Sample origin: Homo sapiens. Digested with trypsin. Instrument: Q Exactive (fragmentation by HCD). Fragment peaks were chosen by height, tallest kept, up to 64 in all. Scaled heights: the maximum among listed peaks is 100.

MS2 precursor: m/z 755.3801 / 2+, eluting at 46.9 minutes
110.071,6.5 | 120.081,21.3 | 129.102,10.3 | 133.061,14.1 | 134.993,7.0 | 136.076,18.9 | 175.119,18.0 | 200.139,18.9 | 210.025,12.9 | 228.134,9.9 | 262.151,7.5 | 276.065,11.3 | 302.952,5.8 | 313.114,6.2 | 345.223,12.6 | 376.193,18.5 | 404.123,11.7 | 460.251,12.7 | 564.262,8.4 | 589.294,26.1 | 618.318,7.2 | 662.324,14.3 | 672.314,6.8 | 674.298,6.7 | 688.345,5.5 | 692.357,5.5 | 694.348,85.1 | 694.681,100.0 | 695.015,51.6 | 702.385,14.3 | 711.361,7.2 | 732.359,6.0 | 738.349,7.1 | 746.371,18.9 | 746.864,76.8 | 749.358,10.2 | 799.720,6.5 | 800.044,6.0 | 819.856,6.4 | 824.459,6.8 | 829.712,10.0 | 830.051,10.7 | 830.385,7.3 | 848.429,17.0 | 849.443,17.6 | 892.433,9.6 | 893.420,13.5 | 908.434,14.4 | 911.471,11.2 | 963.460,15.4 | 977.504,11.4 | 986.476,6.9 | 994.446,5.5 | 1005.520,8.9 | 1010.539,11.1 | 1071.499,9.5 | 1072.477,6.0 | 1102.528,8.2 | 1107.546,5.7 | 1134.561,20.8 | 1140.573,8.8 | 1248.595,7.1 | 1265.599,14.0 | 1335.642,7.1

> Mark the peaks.
136.076,immonium Y
175.119,y1+
200.139,a2+
228.134,b2+
262.151,y2+
376.193,y3+
618.318,y5+
662.324,b5+
746.371,prec-H2O++
746.864,prec-NH3++
749.358,y6+
848.429,y7+
892.433,b7+
963.460,y8+
1005.520,b8+
1102.528,y9-NH3+
1134.561,b9+
1248.595,b10+
1265.599,y10-NH3+
1335.642,b11+

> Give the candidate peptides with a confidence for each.
NLYRDVMLENSR
Est. probability: 99%
Other candidates: -

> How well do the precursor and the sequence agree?
Calculated m/z: 755.3776; error: +3.4 ppm.

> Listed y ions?
y1, y2, y3, y5, y6, y7 and y8.

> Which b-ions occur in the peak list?
b2, b5, b7, b8, b9, b10 and b11.